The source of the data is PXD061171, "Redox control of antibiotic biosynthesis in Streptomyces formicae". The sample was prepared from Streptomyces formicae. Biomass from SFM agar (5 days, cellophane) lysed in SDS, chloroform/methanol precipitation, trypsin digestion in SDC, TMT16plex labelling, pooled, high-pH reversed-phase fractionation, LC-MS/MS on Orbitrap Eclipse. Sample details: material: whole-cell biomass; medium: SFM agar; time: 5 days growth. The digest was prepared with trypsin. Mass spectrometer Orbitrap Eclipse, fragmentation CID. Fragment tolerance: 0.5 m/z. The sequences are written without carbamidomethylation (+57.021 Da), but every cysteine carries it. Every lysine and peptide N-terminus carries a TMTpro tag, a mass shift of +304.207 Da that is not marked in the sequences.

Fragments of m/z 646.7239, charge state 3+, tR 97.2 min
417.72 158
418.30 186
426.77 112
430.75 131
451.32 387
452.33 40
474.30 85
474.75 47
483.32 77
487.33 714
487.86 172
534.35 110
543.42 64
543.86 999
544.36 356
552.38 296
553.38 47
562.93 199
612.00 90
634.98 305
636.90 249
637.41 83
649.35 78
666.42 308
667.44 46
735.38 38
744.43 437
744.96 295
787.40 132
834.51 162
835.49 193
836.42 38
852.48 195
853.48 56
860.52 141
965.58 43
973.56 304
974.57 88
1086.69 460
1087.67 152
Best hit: IAEEIIIWNTK, confident, 99%
Calculated mass: 1937.1483 Da
Error: +0.8 ppm
Share of listed intensity explained: 76%
Bond coverage: 7 of 10
Protein match: Argininosuccinate lyase (argH, A0A291Q4E4)
Species: Streptomyces formicae
Neutral mass: 1937.150 Da
Labelled peaks:
418.30,b1
426.77,y4 2+
430.75,b5 2+
451.32,y1
452.33,y1 M+1
474.30,y5-H2O 2+
483.32,y5 2+
487.33,b6 2+
534.35,y2-H2O
543.86,b7 2+
552.38,y2
553.38,y2 M+1
636.90,b8 2+
649.35,y3-NH3
666.42,y3
667.44,y3 M+1
735.38,b10-H2O 2+
744.43,b10 2+
834.51,y4-H2O
835.49,y4-NH3
836.42,y4-NH3 M+1
852.48,y4
853.48,y4 M+1
860.52,b5
965.58,y5
973.56,b6
974.57,b6 M+1
1086.69,b7
1087.67,b7 M+1